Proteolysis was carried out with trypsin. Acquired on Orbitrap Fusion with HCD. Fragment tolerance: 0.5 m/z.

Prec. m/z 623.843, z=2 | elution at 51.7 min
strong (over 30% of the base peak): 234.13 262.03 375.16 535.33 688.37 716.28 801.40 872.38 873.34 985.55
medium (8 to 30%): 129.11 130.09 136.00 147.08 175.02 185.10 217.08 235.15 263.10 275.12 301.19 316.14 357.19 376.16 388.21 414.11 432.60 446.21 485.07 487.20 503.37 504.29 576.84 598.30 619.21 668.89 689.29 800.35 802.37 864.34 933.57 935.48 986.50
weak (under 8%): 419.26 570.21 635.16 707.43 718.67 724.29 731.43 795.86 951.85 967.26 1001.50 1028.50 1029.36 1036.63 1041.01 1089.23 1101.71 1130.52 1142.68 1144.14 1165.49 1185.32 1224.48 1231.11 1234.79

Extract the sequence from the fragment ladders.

The precursor's neutral mass is 1245.671 Da, given m/z 623.843 and charge 2+.

y ladder from the C-terminus, baseline water + proton = 19.018:
y1 147.08: +128.06 = K/Q
y2 275.12: +128.04 = K/Q
y3 388.21: +113.09 = L/I
y4 503.37: +115.16 = D
y6 688.37: +185.00 = a gap that fits A + N, or G + K/Q (order open)
y7 801.40: +113.03 = L/I
y8 872.38: +70.98 = A
y9 985.55: +113.17 = L/I
What remains between the final y ion and the whole peptide (MH+)? 261.13 = a gap that fits F + N, or M(+15.99) + N (order open)

b series (read from the N-terminus; start 1.007, a proton):
b2 262.03: +261.02 = a gap that fits F + N, or M(+15.99) + N (order open)
b3 375.16: +113.13 = L/I
b4 446.21: +71.05 = A

Putting the steps together: <261.02>LAL<185.00>DL(K/Q)(K/Q). This is not a full sequence. I and L are not distinguished.

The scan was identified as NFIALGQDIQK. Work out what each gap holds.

NF accounts for the 261.02 gap (calc. 261.111).
GQ accounts for the 185.00 gap (calc. 185.080).
Peptide mass: 1245.672 Da (calculated).

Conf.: 99%
Fragment annotation: [(129.11, "y1-H2O"), (147.08, "y1"), (234.13, "a2"), (262.03, "b2"), (275.12, "y2"), (316.14, "y5(2+)"), (357.19, "b3-H2O"), (375.16, "b3"), (376.16, "b3 13C"), (388.21, "y3"), (446.21, "b4"), (503.37, "y4"), (598.30, "b6-H2O"), (688.37, "y6"), (689.29, "y6 13C"), (801.40, "y7"), (802.37, "y7 13C"), (872.38, "y8"), (873.34, "y8 13C"), (985.55, "y9"), (986.50, "y9 13C")]